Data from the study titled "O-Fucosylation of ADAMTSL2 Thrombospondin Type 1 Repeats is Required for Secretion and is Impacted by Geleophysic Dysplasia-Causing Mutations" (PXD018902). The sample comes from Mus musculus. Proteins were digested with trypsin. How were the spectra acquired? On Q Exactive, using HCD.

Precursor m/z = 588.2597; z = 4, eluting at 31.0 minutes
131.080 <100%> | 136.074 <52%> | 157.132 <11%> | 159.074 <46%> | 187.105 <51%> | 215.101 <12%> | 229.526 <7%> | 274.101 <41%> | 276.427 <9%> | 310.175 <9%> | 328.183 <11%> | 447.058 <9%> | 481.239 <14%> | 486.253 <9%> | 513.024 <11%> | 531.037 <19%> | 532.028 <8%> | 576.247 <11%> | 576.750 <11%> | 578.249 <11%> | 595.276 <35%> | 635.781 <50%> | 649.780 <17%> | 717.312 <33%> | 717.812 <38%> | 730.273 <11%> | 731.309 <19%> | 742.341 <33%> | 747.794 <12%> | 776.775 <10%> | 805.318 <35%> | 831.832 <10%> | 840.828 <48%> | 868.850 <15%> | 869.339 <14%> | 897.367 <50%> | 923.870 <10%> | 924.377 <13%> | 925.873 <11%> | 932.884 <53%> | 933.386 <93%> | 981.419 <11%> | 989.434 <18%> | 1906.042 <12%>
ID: SADVLALADEAGFYFFNGNYK with a calcium ion in place of two protons (+37.947 Da); the site is not settled
Estimated confidence: very likely, 90%
From protein: ADAMTS-like protein 2 (Adamtsl2, Q7TSK7)
Organism: Mus musculus
Fragment assignments: 310.175 = y2 +YK, 481.239 = y4 +GN, 595.276 = y5 +N, 742.341 = y6 +F, 747.794 = y12^2, 805.318 = y13^2 +D, 840.828 = y14^2 +A, 897.367 = y15^2 +L, 932.884 = y16^2 +A, 989.434 = y17^2 +L, 159.074 = b2 +SA, 274.101 = b3 +D, 486.253 = b5 +VL, 578.249 = y5-NH3, 831.832 = y14-H2O^2, 923.870 = y16-H2O^2, 924.377 = y16-NH3^2, 131.080 = a2, 187.105 = int(DV-CO), 215.101 = int(DV), 328.183 = int(DVL), 136.074 = imm. Y, 933.386 = y16^2 M+1